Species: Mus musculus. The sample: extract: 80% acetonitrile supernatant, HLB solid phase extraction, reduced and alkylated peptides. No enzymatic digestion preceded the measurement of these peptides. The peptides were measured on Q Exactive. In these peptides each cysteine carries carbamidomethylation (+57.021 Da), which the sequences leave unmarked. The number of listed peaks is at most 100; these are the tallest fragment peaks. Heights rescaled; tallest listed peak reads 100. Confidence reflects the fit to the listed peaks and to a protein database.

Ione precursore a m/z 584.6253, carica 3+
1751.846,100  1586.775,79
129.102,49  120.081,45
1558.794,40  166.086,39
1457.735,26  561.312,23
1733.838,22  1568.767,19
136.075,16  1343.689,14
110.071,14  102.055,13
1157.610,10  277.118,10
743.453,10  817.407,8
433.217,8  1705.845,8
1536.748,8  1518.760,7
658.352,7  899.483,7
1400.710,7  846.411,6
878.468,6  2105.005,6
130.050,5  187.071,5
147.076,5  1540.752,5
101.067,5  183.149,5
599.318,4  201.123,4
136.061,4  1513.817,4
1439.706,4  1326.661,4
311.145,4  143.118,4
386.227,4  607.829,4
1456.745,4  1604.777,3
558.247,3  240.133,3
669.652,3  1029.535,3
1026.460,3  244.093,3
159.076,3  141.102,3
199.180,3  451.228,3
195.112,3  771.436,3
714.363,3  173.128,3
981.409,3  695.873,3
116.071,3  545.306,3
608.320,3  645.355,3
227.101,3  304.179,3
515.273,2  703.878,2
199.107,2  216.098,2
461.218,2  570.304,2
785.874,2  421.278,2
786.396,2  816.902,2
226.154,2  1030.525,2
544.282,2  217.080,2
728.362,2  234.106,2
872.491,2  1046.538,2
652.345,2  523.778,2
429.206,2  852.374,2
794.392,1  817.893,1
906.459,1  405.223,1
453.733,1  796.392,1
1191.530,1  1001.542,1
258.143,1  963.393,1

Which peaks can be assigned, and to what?
y1 +F 166.086
y8 852.374
y9 +E 981.409
b2 +RF 304.179
b3 +E 433.217
b4 +K 561.312
b6^2 +PL 386.227
b8 +EE 1029.535
b8^2 515.273
b10^2 +KG 607.829
b11 +E 1343.689
b12 +G 1400.710
b13 +G 1457.735
b14 +E 1586.775
y2-H2O 277.118
y9-H2O 963.393
b4-NH3 544.282
b9-H2O^2 570.304
b10-NH3^2 599.318
b11-NH3 1326.661
b13-H2O 1439.706
b14-H2O 1568.767
a3 405.223
a8 1001.542
precursor 1751.846
int(GEG) 244.093
imm E 102.055
imm F 120.081

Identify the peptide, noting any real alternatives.
RFEKPLEEKGEGGEF 99%

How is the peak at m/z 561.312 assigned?
The identity of the m/z 561.312 peak is b4: the first 4 residues (RFEK), charge 1+.

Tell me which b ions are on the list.
b2, b3, b4, b6, b8, b10, b11, b12, b13 and b14.